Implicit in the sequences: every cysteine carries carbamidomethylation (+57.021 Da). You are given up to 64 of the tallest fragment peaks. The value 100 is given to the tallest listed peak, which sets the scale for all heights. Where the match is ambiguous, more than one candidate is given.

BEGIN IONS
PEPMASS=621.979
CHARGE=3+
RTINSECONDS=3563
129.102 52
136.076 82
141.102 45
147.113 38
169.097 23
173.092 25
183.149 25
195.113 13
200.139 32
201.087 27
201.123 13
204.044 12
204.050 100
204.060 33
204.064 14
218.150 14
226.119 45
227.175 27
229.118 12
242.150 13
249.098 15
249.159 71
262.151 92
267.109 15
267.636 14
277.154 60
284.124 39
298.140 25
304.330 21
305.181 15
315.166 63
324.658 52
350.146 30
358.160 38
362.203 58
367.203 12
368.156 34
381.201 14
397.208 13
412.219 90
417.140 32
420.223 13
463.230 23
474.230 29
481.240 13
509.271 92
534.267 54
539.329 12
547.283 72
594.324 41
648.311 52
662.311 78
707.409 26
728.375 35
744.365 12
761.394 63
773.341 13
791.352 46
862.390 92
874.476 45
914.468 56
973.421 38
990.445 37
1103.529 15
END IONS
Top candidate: PADLHNLLQAEDGQGSAK
Confidence: confident
Monoisotopic mass: 1862.9123 Da
Matched intensity: 47%
Bonds covered: 15 of 17
Order taken from the database: P1-A2, G13-Q14
Assigned peaks: 147.11 y1, 218.15 y2, 305.18 y3, 362.20 y4, 547.28 y6, 662.31 y7, 791.35 y8, 862.39 y9, 990.45 y10, 1103.53 y11, 169.10 b2, 284.12 b3, 397.21 b4, 534.27 b5, 267.64 b5^2+, 648.31 b6, 324.66 b6^2+, 761.39 b7, 381.20 b7^2+, 874.48 b8, 129.10 y1-H2O, 200.14 y2-H2O, 201.12 y2-NH3, 173.09 y4-NH3^2+, 773.34 y8-H2O, 973.42 y10-NH3, 744.37 b7-NH3, 141.10 a2, 201.09 internal AE, 227.18 internal LL, 229.12 internal DL, 242.15 internal LQ

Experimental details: Cleavage enzyme: trypsin. Instrument: Q Exactive.